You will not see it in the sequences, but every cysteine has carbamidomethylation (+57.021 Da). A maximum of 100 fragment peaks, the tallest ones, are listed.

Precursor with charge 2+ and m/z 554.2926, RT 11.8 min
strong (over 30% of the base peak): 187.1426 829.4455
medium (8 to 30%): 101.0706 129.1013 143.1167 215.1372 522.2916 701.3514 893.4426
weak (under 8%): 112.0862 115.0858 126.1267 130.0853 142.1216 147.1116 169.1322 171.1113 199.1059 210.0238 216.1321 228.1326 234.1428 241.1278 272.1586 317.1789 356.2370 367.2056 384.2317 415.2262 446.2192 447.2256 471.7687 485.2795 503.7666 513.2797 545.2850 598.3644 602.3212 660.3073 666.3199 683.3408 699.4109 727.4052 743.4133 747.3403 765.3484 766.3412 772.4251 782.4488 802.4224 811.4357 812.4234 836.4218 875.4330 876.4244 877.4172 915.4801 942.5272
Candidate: TLGGIREM[+15.9949]SK (99%)
PTMs: oxidation on M8 | Calculated monoisotopic mass: 1106.5754 Da | Precursor mass error: -4.3 ppm | Explained intensity: 80% | From protein: Small ribosomal subunit protein uS2 (rpsB, O31212) | Location: 148-157 | Species: Streptomyces coelicolor | Measured neutral mass: 1106.571 Da | Order taken from the database: G4-I5
Peak labels: 187.14 is a2, 829.45 is y8-64, 893.44 is y8, 522.29 is precursor-64(2+), 215.14 is b2, 143.12 is internal-LG-28, 129.10 is y1-18, 415.23 is y8-64(2+), 471.77 is y9-64(2+), 447.23 is y8(2+), 503.77 is y9(2+), 130.09 is y1-17, 147.11 is y1, 875.43 is y8-18, 234.14 is y2, 772.43 is y7-64, 876.42 is y8-17, 384.23 is internal-GGIR, 699.41 is a7, 942.53 is y9-64, 836.42 is y7, 171.11 is internal-LG, 727.41 is b7, 216.13 is y2-18, 666.32 is y5, 317.18 is y3-64, 545.29 is precursor-18(2+), 598.36 is b6, 602.32 is y5-64, 272.16 is b3, 112.09 is imm. R-17, 228.13 is internal-LGG, 446.22 is y4-64

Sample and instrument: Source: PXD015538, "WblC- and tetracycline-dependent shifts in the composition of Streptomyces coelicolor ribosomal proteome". Source organism: Streptomyces coelicolor A3(2). Sample details: strain: A3(2); material: 70S ribosome fraction; genotype: wblC deletion mutant; treatment: tetracycline; dose: 0.25 µg/ml; time: 2 h. Enzyme used for proteolysis: trypsin. Note that the data were acquired on Q Exactive with HCD fragmentation.